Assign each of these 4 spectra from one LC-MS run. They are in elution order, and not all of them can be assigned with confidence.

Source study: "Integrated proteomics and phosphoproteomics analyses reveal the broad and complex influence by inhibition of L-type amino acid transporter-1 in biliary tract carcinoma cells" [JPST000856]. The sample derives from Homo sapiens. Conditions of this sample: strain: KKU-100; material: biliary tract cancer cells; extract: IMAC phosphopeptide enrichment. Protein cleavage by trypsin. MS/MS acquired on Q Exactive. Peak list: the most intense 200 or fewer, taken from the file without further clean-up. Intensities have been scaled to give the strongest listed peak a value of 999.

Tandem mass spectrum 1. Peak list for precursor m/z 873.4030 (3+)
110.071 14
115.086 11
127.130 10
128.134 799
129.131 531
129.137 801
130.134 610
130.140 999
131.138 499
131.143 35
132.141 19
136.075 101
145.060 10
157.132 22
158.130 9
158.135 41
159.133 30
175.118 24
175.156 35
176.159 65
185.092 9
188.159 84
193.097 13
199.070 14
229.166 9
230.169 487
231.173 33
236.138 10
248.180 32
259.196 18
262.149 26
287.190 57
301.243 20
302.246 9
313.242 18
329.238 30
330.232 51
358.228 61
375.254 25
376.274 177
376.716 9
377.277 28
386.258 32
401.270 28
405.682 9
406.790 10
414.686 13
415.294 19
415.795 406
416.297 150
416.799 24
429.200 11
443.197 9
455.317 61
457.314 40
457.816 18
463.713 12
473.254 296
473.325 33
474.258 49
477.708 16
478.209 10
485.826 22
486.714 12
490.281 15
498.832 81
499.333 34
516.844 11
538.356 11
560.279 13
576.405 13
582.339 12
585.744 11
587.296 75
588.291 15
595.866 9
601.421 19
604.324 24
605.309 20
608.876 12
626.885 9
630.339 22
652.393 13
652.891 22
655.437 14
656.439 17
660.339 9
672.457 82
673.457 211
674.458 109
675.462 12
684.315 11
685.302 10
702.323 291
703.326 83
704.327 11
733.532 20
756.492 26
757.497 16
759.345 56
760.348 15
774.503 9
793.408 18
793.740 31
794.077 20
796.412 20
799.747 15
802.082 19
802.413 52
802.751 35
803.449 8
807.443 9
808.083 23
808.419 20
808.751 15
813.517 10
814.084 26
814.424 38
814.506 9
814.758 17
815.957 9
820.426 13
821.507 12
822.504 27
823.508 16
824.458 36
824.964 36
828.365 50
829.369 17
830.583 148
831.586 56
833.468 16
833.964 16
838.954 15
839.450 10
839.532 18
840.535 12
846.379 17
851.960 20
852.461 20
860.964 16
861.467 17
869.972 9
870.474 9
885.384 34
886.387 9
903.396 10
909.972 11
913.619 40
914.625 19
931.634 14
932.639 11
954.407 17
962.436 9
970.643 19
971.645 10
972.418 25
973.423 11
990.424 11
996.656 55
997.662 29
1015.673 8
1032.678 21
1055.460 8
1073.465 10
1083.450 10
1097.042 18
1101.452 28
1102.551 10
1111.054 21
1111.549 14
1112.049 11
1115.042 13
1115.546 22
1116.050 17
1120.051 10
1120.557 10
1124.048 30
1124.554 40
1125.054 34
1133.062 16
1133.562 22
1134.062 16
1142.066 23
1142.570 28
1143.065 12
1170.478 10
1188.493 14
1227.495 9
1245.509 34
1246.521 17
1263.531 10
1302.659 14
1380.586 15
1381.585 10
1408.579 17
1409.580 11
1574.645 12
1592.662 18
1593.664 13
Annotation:
| m/z | ion |
|---|---|
| 376.274 | y1 +K[TMT6plex] |
| 733.532 | y2 +K[TMT6plex] |
| 830.583 | y3 +P |
| 415.795 | y3^2+ |
| 931.634 | y4 +T |
| 1032.678 | y5 +T |
| 516.844 | y5^2+ |
| 1073.465 | y15^2+ |
| 287.190 | b1 +[TMT6plex]-G |
| 358.228 | b2 +A |
| 473.254 | b3 +D |
| 587.296 | b4 +N |
| 702.323 | b5 +D |
| 759.345 | b6 +G |
| 846.379 | b7 +S |
| 903.396 | b8 +G |
| 913.619 | y4-18 |
| 457.314 | y4-18^2+ |
| 684.315 | b5-18 |
| 685.302 | b5-17 |
| 828.365 | b7-18 |
| 885.384 | b8-18 |
| 972.418 | b9-98 |
| 1101.452 | b10-98 |
| 1188.493 | b11-98 |
| 1245.509 | b12-98 |
| 259.196 | a1 |
| 330.232 | a2 |
| 145.060 | internal-GS |
| 455.317 | internal-PK[TMT6plex] |
| 136.075 | imm Y |
| 230.169 | intact tag |
| 127.130 | reporter ion |
| 128.134 | reporter ion |
| 129.131 | reporter ion |
| 129.137 | reporter ion |
| 130.134 | reporter ion |
| 130.140 | reporter ion |
| 131.138 | reporter ion |
| 131.143 | reporter ion |
| 132.141 | reporter ion isotope |
| 231.173 | intact tag isotope |
| 377.277 | y1 isotope |
| 416.297 | y3^2+ isotope |
| 416.799 | y3^2+ 2nd isotope |
| 457.816 | y4-18^2+ isotope |
| 474.258 | b3 isotope |
| 703.326 | b5 isotope |
| 704.327 | b5 2nd isotope |
| 760.348 | b6 isotope |
| 829.369 | b7-18 isotope |
| 831.586 | y3 isotope |
| 886.387 | b8-18 isotope |
| 914.625 | y4-18 isotope |
| 932.639 | y4 isotope |
| 973.423 | b9-98 isotope |
| 1246.521 | b12-98 isotope |
Call: [TMT6plex]-GADNDGSGS[Phospho]ESGY[Phospho]TTPK[TMT6plex]K[TMT6plex]
Confidence: tentative
Close rivals: [TMT6plex]-GADNDGS[Phospho]GSESGY[Phospho]TTPK[TMT6plex]K[TMT6plex], doubtful; [TMT6plex]-GADNDGSGS[Phospho]ESGYTT[Phospho]PK[TMT6plex]K[TMT6plex], doubtful
Organism: Homo sapiens; Neutral mass: 2617.187 Da

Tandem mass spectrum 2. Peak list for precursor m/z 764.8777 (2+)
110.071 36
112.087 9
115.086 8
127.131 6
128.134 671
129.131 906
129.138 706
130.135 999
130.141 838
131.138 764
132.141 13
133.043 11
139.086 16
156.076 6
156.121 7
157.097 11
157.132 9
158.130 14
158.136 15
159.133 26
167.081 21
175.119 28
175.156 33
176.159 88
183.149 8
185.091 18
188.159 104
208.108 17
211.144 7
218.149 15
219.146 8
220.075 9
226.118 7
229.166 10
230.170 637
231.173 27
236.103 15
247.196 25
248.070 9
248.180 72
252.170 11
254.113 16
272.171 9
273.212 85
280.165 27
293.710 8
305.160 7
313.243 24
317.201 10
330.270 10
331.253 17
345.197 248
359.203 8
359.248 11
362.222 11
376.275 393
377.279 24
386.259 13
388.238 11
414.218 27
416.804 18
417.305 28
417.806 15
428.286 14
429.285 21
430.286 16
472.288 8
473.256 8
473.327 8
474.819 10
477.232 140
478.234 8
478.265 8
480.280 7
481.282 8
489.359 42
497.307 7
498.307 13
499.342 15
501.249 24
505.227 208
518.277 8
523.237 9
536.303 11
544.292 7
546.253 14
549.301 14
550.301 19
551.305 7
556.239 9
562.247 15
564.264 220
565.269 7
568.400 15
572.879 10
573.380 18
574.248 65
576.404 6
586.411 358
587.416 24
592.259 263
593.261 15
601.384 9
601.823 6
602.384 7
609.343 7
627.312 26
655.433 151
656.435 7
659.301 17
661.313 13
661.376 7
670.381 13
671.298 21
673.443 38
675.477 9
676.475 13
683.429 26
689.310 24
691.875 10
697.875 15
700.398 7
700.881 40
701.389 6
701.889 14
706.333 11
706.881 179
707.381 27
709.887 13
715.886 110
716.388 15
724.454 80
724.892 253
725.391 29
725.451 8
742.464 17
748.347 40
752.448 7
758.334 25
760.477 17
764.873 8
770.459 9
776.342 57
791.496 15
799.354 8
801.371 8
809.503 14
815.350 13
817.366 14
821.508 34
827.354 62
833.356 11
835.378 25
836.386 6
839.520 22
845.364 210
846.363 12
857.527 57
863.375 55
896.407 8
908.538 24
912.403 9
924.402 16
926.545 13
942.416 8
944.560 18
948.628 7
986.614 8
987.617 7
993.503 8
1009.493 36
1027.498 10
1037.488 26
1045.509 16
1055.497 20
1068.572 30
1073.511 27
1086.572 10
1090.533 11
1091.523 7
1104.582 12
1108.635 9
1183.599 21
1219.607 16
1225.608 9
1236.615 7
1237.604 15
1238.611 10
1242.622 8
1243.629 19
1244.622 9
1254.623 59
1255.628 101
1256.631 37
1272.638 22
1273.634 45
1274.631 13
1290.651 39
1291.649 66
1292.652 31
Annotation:
| m/z | ion |
|---|---|
| 376.275 | y1 +K[TMT6plex] |
| 489.359 | y2 +L |
| 586.411 | y3 +P |
| 345.197 | b1 +[TMT6plex]-D |
| 505.227 | b2 +C[Carbamidomethyl] |
| 592.259 | b3 +S |
| 689.310 | b4 +P |
| 776.342 | b5 +S |
| 359.248 | y1-17 |
| 568.400 | y3-18 |
| 655.433 | y4-98 |
| 742.464 | y5-98 |
| 839.520 | y6-98 |
| 926.545 | y7-98 |
| 1086.572 | y8-98 |
| 574.248 | b3-18 |
| 671.298 | b4-18 |
| 758.334 | b5-18 |
| 845.364 | b6-98 |
| 942.416 | b7-98 |
| 1055.497 | b8-98 |
| 317.201 | a1 |
| 477.232 | a2 |
| 564.264 | a3 |
| 661.313 | a4 |
| 748.347 | a5 |
| 715.886 | precursor-98^2+ |
| 764.873 | precursor^2+ |
| 157.097 | internal-SP-28 |
| 167.081 | internal-SP-18 |
| 183.149 | internal-PL-28 |
| 185.091 | internal-SP |
| 211.144 | internal-PL |
| 220.075 | internal-C[Carbamidomethyl]S-28 |
| 248.070 | internal-C[Carbamidomethyl]S |
| 133.043 | imm C(cam) |
| 230.170 | intact tag |
| 127.131 | reporter ion |
| 128.134 | reporter ion |
| 129.131 | reporter ion |
| 129.138 | reporter ion |
| 130.135 | reporter ion |
| 130.141 | reporter ion |
| 131.138 | reporter ion |
| 132.141 | reporter ion isotope |
| 231.173 | intact tag isotope |
| 377.279 | y1 isotope |
| 478.234 | a2 isotope |
| 565.269 | a3 isotope |
| 587.416 | y3 isotope |
| 593.261 | b3 isotope |
| 656.435 | y4-98 isotope |
| 716.388 | precursor-98^2+ isotope |
| 846.363 | b6-98 isotope |
Call: [TMT6plex]-DC[Carbamidomethyl]SPSS[Phospho]PLK[TMT6plex]
Confidence: fairly confident
Close rivals: [TMT6plex]-DC[Carbamidomethyl]SPS[Phospho]SPLK[TMT6plex], doubtful
Calculated mass: 1527.7410 Da; Organism: Homo sapiens; Neutral mass: 1527.741 Da

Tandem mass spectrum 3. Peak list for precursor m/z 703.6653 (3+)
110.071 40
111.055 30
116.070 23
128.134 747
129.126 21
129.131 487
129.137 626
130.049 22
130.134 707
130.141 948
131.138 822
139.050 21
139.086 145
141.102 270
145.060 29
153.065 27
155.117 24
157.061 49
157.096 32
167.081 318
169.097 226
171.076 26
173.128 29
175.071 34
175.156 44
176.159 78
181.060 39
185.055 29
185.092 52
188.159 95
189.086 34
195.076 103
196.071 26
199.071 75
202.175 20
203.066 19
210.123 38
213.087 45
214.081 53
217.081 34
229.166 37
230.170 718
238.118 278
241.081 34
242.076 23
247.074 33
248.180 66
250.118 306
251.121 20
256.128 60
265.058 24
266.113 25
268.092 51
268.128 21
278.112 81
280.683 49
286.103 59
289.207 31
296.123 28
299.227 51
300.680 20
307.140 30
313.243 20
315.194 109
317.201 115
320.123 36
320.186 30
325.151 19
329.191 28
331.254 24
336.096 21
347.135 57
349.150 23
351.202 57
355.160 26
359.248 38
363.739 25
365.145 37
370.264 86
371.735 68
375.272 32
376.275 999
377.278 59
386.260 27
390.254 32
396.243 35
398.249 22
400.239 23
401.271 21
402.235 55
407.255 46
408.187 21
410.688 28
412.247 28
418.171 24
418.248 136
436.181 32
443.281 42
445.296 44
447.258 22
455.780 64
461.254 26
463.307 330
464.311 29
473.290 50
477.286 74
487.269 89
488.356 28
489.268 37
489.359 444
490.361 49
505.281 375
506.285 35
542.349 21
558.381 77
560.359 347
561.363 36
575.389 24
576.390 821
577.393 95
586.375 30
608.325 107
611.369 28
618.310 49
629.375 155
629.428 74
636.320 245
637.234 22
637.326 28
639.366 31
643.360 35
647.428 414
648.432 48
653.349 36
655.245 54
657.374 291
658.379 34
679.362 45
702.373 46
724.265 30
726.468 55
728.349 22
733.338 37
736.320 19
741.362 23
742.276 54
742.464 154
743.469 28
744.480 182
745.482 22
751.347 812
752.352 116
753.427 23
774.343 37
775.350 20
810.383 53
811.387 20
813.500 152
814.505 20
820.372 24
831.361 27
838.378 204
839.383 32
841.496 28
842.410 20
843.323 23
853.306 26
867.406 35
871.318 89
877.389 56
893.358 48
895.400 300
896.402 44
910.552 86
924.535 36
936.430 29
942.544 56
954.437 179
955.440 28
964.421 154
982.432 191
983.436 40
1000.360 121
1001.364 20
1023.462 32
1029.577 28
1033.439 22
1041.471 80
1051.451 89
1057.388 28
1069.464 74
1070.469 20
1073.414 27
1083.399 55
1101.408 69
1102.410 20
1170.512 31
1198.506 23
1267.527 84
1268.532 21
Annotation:
| m/z | ion |
|---|---|
| 376.275 | y1 +K[TMT6plex] |
| 489.359 | y2 +L |
| 576.390 | y3 +S |
| 647.428 | y4 +A |
| 744.480 | y5 +P |
| 317.201 | b1 +[TMT6plex]-S |
| 418.248 | b2 +T |
| 505.281 | b3 +S |
| 636.320 | b4 +M |
| 751.347 | b5 +D |
| 838.378 | b6 +S |
| 895.400 | b7 +G |
| 982.432 | b8 +S |
| 1069.464 | b9 +S |
| 1198.506 | b10 +E |
| 359.248 | y1-17 |
| 558.381 | y3-18 |
| 726.468 | y5-18 |
| 363.739 | y5-18^2+ |
| 813.500 | y6-98 |
| 407.255 | y6-98^2+ |
| 942.544 | y7-98 |
| 1029.577 | y8-98 |
| 400.239 | b2-18 |
| 487.269 | b3-18 |
| 618.310 | b4-18 |
| 733.338 | b5-18 |
| 820.372 | b6-18 |
| 877.389 | b7-18 |
| 964.421 | b8-18 |
| 1051.451 | b9-18 |
| 1267.527 | b11-98 |
| 289.207 | a1 |
| 390.254 | a2 |
| 477.286 | a3 |
| 608.325 | a4 |
| 810.383 | a6 |
| 867.406 | a7 |
| 954.437 | a8 |
| 1041.471 | a9 |
| 1170.512 | a10 |
| 141.102 | internal-PA-28 |
| 145.060 | internal-SG |
| 157.061 | internal-SS-18 |
| 169.097 | internal-PA |
| 171.076 | internal-TS-18 |
| 175.071 | internal-SS |
| 185.055 | internal-DS-18 |
| 189.086 | internal-TS |
| 199.071 | internal-SE-18 |
| 203.066 | internal-DS |
| 217.081 | internal-SE |
| 238.118 | internal-PAS-18 |
| 247.074 | internal-MD |
| 256.128 | internal-PAS |
| 265.058 | internal-S[Phospho]P |
| 336.096 | internal-S[Phospho]PA |
| 230.170 | intact tag |
| 128.134 | reporter ion |
| 129.126 | reporter ion |
| 129.131 | reporter ion |
| 129.137 | reporter ion |
| 130.134 | reporter ion |
| 130.141 | reporter ion |
| 131.138 | reporter ion |
| 377.278 | y1 isotope |
| 490.361 | y2 isotope |
| 506.285 | b3 isotope |
| 577.393 | y3 isotope |
| 637.326 | b4 isotope |
| 648.432 | y4 isotope |
| 745.482 | y5 isotope |
| 752.352 | b5 isotope |
| 811.387 | a6 isotope |
| 814.505 | y6-98 isotope |
| 839.383 | b6 isotope |
| 896.402 | b7 isotope |
| 955.440 | a8 isotope |
| 983.436 | b8 isotope |
| 1070.469 | b9 isotope |
| 1268.532 | b11-98 isotope |
Call: [TMT6plex]-STSMDSGSSES[Phospho]PASLK[TMT6plex]
Confidence: confident
Calculated mass: 2107.9750 Da; Organism: Homo sapiens; Neutral mass: 2107.974 Da

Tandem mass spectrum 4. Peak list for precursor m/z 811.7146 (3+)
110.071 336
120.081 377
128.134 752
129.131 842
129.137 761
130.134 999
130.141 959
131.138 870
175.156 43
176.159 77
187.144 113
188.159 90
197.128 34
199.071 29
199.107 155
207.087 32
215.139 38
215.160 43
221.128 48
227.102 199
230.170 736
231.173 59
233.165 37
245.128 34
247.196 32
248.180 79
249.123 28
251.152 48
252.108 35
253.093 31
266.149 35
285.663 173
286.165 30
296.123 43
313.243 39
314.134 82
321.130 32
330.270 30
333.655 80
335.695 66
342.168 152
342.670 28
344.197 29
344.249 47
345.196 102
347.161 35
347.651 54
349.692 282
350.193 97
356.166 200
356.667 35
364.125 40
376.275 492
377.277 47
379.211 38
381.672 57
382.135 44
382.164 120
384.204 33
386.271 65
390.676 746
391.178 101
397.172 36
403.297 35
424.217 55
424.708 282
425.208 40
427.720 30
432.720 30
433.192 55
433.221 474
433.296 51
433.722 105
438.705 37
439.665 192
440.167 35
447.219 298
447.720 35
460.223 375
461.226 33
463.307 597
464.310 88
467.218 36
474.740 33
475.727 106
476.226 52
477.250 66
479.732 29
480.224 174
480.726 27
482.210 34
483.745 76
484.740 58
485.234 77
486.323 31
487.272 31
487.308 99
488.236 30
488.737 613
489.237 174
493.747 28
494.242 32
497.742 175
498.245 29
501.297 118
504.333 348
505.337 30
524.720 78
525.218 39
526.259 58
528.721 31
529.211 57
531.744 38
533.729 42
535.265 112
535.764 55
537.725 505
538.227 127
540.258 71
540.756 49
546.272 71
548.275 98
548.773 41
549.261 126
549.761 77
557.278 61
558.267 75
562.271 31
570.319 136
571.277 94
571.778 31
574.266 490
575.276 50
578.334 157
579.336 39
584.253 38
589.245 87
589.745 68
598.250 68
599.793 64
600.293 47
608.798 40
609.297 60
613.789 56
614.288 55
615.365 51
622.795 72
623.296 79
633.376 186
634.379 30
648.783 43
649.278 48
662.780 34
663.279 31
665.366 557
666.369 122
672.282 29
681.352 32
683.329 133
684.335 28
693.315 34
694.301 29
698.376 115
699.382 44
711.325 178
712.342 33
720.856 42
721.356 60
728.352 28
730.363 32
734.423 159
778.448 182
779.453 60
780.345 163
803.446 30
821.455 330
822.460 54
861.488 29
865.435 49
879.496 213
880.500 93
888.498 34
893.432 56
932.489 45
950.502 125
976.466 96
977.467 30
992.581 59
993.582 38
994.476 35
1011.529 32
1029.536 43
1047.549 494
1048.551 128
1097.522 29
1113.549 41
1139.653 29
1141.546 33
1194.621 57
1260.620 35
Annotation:
| m/z | ion |
|---|---|
| 376.275 | y1 +K[TMT6plex] |
| 504.333 | y2 +Q |
| 633.376 | y3 +E |
| 734.423 | y4 +T |
| 821.455 | y5 +S |
| 950.502 | y6 +E |
| 1047.549 | y7 +P |
| 1194.621 | y8 +F |
| 345.196 | b1 +[TMT6plex]-D |
| 460.223 | b2 +D |
| 574.266 | b3 +N |
| 711.325 | b4 +H |
| 356.166 | b4^2+ |
| 439.665 | b5^2+ +S[Phospho] |
| 486.323 | y2-18 |
| 487.308 | y2-17 |
| 615.365 | y3-18 |
| 803.446 | y5-18 |
| 932.489 | y6-18 |
| 1029.536 | y7-18 |
| 693.315 | b4-18 |
| 694.301 | b4-17 |
| 347.161 | b4-18^2+ |
| 347.651 | b4-17^2+ |
| 780.345 | b5-98 |
| 390.676 | b5-98^2+ |
| 893.432 | b6-98 |
| 447.219 | b6-98^2+ |
| 994.476 | b7-98 |
| 497.742 | b7-98^2+ |
| 537.725 | b7-18^2+ |
| 1141.546 | b8-98 |
| 571.277 | b8-98^2+ |
| 546.272 | a3 |
| 683.329 | a4 |
| 187.144 | internal-LT-28 |
| 197.128 | internal-LT-18 |
| 199.107 | internal-PE-28 |
| 215.139 | internal-LT |
| 221.128 | internal-TF-28 |
| 227.102 | internal-PE |
| 245.128 | internal-FP |
| 249.123 | internal-TF |
| 252.108 | internal-NH |
| 296.123 | internal-PES-18 |
| 314.134 | internal-PES |
| 364.125 | internal-S[Phospho]LT-18 |
| 382.135 | internal-S[Phospho]LT |
| 672.282 | internal-PESTEQ |
| 110.071 | imm H |
| 120.081 | imm F |
| 230.170 | intact tag |
| 128.134 | reporter ion |
| 129.131 | reporter ion |
| 129.137 | reporter ion |
| 130.134 | reporter ion |
| 130.141 | reporter ion |
| 131.138 | reporter ion |
| 231.173 | intact tag isotope |
| 356.667 | b4^2+ isotope |
| 377.277 | y1 isotope |
| 391.178 | b5-98^2+ isotope |
| 440.167 | b5^2+ isotope |
| 447.720 | b6-98^2+ isotope |
| 461.226 | b2 isotope |
| 498.245 | b7-98^2+ isotope |
| 505.337 | y2 isotope |
| 538.227 | b7-18^2+ isotope |
| 571.778 | b8-98^2+ isotope |
| 634.379 | y3 isotope |
| 684.335 | a4 isotope |
| 822.460 | y5 isotope |
| 1048.551 | y7 isotope |
Call: [TMT6plex]-DDNHS[Phospho]LTFFPESTEQK[TMT6plex]
Confidence: confident
Calculated mass: 2432.1303 Da; Organism: Homo sapiens; Neutral mass: 2432.122 Da